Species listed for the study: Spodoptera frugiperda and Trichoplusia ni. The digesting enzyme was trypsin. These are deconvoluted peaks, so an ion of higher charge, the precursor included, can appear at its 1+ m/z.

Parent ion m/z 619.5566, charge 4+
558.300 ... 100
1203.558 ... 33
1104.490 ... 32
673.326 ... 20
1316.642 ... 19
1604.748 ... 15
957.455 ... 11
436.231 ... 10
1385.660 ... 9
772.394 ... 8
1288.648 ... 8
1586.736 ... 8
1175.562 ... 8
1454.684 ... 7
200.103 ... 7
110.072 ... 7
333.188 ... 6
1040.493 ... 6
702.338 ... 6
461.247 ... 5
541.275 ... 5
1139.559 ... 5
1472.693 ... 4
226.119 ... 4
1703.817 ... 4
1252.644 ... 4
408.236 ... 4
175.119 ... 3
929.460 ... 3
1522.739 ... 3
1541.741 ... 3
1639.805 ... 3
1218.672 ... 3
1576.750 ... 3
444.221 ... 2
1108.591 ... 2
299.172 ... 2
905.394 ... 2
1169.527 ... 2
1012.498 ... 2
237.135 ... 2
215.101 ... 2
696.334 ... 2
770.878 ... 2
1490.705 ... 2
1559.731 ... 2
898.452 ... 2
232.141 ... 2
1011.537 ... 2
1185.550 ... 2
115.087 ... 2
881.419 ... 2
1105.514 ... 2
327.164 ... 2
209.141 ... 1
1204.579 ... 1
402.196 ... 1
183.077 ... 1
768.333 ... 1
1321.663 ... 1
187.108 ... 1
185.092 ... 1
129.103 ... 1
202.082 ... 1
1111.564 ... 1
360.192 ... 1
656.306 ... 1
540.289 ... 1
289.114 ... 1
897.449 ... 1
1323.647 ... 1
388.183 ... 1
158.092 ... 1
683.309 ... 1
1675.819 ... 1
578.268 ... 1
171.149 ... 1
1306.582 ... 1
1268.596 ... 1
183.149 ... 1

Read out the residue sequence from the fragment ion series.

Precursor m/z 619.5566, charge 4+, neutral mass 2474.197 Da.

y ladder, read from the C-terminal end, beginning with water plus a proton (19.018):
y1 175.119: +156.101 = R
y2 232.141: +57.022 = G
y3 333.188: +101.047 = T
y4 461.247: +128.059 = Q
y5 558.300: +97.053 = P
y6 673.326: +115.026 = D
y7 772.394: +99.068 = V
From the last y ion to the intact peptide (MH+): 1702.81 = a gap of unknown composition

The b ladder begins at 1.007 (a proton) and is read from the N-terminus:
b2 200.103: +199.096 = a gap that could be A + Q
b3 299.172: +99.069 = V
b4 436.231: +137.059 = H
b(n) 957.455: +521.224 = a gap of unknown composition
b(n) 1104.490: +147.035 = M(+15.99)
b(n) 1203.558: +99.068 = V
b(n) 1316.642: +113.084 = L/I
b(n) 1490.705: +174.063 = tentatively S + S
b(n) 1604.748: +114.043 = N
b(n) 1703.817: +99.069 = V

Putting the steps together: {199.096}VH{521.224}M(ox)VL{174.063}NVVDPQTGR. This is not a full sequence. L = Leu or Ile.

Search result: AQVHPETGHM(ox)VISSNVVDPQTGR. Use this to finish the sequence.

199.096 = AQ (calculated 199.096)
521.224 = PETGH (calculated 521.223)
174.063 = SS (calculated 174.064)
Whole peptide: calculated 2474.197 Da, measured 2474.197.

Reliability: confident, 99%
Explained peaks: 558.300: y5; 1203.558: b11; 1104.490: b10; 673.326: y6; 1316.642: b12; 1604.748: b15; 957.455: b9; 436.231: b4; 1385.660: b13-H2O; 772.394: y7; 1288.648: a12; 1586.736: b15-H2O; 1175.562: a11; 200.103: b2; 110.072: imm(H); 333.188: y3; 1040.493: b10-CH4SO; 702.338: b13(2+); 461.247: y4; 541.275: y5-NH3; 1139.559: b11-CH4SO; 1472.693: b14-H2O; 226.119: internal PQ; 1703.817: b16; 1252.644: b12-CH4SO; 408.236: a4; 175.119: y1; 929.460: a9; 1576.750: a15; 444.221: y4-NH3; 299.172: b3; 237.135: internal VH; 215.101: internal VD; 1490.705: b14; 232.141: y2; 1185.550: b11-H2O; 327.164: internal PQT; 209.141: internal VH-CO; 402.196: internal ISSN; 183.077: b2-NH3; 187.108: internal VD-CO; 202.082: internal SN; 360.192: internal M(ox)VI; 656.306: y6-NH3; 540.289: y5-H2O; 289.114: internal SSN; 388.183: internal SSNV; 158.092: y1-NH3; 1675.819: a16